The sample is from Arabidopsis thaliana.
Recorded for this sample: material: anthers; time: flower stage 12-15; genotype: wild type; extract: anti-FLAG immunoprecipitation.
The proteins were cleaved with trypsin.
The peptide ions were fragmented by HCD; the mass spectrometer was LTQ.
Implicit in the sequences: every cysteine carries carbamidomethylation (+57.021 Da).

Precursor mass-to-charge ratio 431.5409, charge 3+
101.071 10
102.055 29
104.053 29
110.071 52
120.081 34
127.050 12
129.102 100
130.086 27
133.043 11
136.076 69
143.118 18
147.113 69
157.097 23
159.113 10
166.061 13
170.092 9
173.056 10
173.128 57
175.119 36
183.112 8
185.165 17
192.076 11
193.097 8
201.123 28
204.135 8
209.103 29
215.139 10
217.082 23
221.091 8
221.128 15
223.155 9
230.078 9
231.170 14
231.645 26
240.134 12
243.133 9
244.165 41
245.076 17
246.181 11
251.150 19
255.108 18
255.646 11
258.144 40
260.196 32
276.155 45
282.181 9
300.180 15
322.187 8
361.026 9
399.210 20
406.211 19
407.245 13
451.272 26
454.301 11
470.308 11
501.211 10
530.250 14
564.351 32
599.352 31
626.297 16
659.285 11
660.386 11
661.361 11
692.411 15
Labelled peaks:
147.11,y1 +K
246.18,y2 +V
406.21,y3 +C
626.30,y5 +GY
129.10,y1-18
130.09,y1-17
185.17,a2
102.06,imm. E
104.05,imm. M
110.07,imm. H
133.04,imm. C(cam)
136.08,imm. Y
Proposed peptide: VLHGMEGYCVK (0.99)
Formula: C56H89N15O16S2; Error: -3.4 ppm; Explained intensity: 32%; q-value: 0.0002; Neutral mass: 1291.601 Da